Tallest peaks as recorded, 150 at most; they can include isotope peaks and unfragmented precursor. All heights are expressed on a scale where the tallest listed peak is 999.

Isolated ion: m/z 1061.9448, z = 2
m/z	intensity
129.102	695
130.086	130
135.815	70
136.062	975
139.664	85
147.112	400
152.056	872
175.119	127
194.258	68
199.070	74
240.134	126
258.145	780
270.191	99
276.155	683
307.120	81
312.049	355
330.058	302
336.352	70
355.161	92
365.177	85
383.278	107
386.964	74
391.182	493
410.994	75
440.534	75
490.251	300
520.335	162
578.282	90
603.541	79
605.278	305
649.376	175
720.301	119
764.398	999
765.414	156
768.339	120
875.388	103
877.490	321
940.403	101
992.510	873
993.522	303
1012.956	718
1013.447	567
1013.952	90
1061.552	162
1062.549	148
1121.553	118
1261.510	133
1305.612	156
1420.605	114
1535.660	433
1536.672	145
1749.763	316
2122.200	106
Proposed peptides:
  RLLHEDLDES(+79.97)DDDVDEK: 99%
Mass error: +0.5 ppm
Intensity explained: 65%
Source protein: Arf-GAP with SH3 domain, ANK repeat and PH domain-containing protein 2 (Asap2, Q7SIG6)
Residues: 695-711
Organism: Mus musculus
Cleavage: one end was not made by the enzyme
Order not shown by the fragments: R1-L2, S10-D11
Assigned peaks:
- 147.11: y1
- 276.16: y2
- 391.18: y3
- 490.25: y4
- 605.28: y5
- 720.30: y6
- 270.19: b2
- 383.28: b3
- 520.34: b4
- 649.38: b5
- 764.40: b6
- 877.49: b7
- 992.51: b8
- 1121.55: b9
- 129.10: y1-H2O
- 130.09: y1-NH3
- 258.15: y2-H2O
- 1261.51: y11-H3PO4
- 1305.61: b11-H3PO4
- 1420.61: b12-H3PO4
- 1535.66: b13-H3PO4
- 768.34: b13-H3PO4^2
- 1749.76: b15-H3PO4
- 875.39: b15-H3PO4^2
- 1012.96: precursor-H3PO4^2
- 993.52: b8 13C
- 1536.67: b13-H3PO4 13C

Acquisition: The specimen is from Mus musculus. Recorded for this sample: extract: phosphopeptides (titanium dioxide enrichment). Digest: trypsin. Acquisition instrument: Q Exactive.